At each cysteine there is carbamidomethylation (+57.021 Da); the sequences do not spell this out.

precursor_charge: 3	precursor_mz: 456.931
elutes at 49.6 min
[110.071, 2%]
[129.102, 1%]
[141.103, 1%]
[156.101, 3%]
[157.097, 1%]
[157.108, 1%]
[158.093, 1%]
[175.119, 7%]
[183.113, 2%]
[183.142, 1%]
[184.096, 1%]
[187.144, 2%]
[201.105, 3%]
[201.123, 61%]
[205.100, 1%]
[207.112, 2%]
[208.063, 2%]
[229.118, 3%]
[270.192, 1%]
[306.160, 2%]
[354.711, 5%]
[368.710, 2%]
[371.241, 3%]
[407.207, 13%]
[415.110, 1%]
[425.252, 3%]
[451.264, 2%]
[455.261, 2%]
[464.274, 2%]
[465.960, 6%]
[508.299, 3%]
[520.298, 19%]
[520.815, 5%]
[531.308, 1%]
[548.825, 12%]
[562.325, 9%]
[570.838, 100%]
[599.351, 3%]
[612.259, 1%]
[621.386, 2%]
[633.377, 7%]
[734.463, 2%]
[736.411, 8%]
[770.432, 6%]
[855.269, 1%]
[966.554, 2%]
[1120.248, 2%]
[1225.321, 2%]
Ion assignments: immonium H at 110.071, y1-H2O at 157.108, y1-NH3 at 158.093, y1 at 175.119, a2 at 201.123, b2 at 229.118, internal LR at 270.192, y2 at 306.160, b6^2 at 368.710, internal TLR at 371.241, y3 at 407.207, b7^2 at 425.252, y7-NH3^2 at 455.261, internal TLRH at 508.299, y9-NH3^2 at 562.325, y9^2 at 570.838, b5 at 599.351, y5 at 633.377, b6 at 736.411, y6 at 770.432
Interpretation: DITLRHLLTMR
Reliability: high, 99%
Modified residues: none
Calculated mass: 1367.7707 Da
Share of listed intensity explained: 73%
Bonds covered: 7 of 10
Source protein: Ankyrin repeat, SAM and basic leucine zipper domain-containing protein 1 (ASZ1, Q8WWH4)
Protein positions: 299-309
Taxon: Homo sapiens

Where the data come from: The sample under study is from Homo sapiens. Digest: trypsin. Ion dissociation was performed by HCD.